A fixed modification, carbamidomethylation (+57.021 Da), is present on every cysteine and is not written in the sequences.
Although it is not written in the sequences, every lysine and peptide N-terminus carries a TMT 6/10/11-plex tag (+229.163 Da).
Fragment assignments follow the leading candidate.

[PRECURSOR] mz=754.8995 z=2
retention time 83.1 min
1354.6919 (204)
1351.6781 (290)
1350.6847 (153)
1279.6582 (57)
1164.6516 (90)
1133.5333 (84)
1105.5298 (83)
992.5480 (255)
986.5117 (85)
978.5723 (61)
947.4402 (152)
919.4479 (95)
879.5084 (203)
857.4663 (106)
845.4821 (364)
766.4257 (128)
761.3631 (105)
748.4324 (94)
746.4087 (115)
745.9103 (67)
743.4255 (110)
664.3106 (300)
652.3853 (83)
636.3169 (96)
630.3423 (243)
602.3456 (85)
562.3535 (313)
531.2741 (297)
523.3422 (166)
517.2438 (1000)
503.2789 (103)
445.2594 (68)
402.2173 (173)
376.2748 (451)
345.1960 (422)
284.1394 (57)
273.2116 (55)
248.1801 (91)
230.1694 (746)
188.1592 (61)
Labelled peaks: 376.2748 -> y1 +K, 562.3535 -> y2 +W, 748.4324 -> y3 +W, 845.4821 -> y4 +P, 992.5480 -> y5 +F, 402.2173 -> b2 +GD, 517.2438 -> b3 +D, 664.3106 -> b4 +F, 761.3631 -> b5 +P, 947.4402 -> b6 +W, 636.3169 -> a4, 919.4479 -> a6, 284.1394 -> int. PW, 230.1694 -> tag ion
Proposed peptide: GDDFPWWK
Estimated probability: 98%
Other candidates: none in contention
PTMs: only the fixed ones
Share of listed intensity explained: 54%
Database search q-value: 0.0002
From protein: Mitochondrial inner membrane m-AAA protease component AFG3L1 (Afg3l1, Q920A7)
Organism: Mus musculus
Observed mass: 1507.784 Da
Likely also present: DWVLNEFK, 2+, precursor 754.93. Ions: 523.3422 -> y2, 531.2741 -> b2, 630.3423 -> b3, 652.3853 -> y3, 743.4255 -> b4, 766.4257 -> y4, 857.4663 -> b5, 879.5084 -> y5, 978.5723 -> y6, 986.5117 -> b6, 1164.6516 -> y7

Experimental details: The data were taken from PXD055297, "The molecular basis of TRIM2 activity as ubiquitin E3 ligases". Organisms in this study: Homo sapiens and Mus musculus. Conditions of this sample: method: TMT isobaric labelling, high pH reversed-phase fractionation, nanoLC-MS/MS DDA; fraction: fraction 3. For digestion, trypsin was used. Acquired with HCD fragmentation.